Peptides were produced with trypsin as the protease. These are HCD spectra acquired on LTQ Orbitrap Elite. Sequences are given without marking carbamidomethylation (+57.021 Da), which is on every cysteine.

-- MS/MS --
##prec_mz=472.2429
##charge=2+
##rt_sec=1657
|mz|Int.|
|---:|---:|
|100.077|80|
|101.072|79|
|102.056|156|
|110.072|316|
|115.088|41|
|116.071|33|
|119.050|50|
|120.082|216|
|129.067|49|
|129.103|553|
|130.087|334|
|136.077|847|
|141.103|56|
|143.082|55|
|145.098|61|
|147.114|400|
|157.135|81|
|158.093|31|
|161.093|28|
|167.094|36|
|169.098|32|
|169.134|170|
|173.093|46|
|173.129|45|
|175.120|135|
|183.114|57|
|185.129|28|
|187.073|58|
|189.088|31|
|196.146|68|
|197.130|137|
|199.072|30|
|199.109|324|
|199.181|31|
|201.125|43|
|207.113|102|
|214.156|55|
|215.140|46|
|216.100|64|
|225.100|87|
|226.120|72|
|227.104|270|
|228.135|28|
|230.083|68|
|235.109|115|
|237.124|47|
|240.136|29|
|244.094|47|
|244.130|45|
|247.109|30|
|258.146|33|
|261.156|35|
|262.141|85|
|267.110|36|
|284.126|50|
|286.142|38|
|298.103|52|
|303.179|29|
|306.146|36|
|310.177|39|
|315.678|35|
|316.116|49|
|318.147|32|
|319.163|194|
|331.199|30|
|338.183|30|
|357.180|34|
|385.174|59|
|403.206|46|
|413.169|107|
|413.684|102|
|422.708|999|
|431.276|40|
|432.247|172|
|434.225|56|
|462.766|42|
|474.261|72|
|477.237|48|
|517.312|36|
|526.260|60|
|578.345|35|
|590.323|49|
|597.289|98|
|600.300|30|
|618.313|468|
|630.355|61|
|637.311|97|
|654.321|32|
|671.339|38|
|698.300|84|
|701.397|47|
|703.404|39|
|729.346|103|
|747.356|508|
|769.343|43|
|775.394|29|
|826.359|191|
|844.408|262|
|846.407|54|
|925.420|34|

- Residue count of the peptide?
  It has 9 residues.

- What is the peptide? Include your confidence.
  VPEGELGDK
Probability: 0.99
Competing matches: nothing close

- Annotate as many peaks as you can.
  y1	147.114
y2	262.141
y3	319.163
y4	432.247
y6	618.313
y7	747.356
y8	844.408
y8(2+)	422.708
b2	197.130
y1-H2O	129.103
y1-NH3	130.087
y2-H2O	244.130
y6-H2O	600.300
y7-H2O	729.346
a2	169.134
int PEG	284.126
int LGD	286.142
int EGE-H2O	298.103
int EGE	316.116
int GELG	357.180
int PEGE	413.169
imm. E	102.056
Probably mixed in: ATYAALGGDGHNNR (3+, m/z 472.89): b2 173.093, y1 175.120, y3 403.206, y5 597.289, y7 769.343, y8 826.359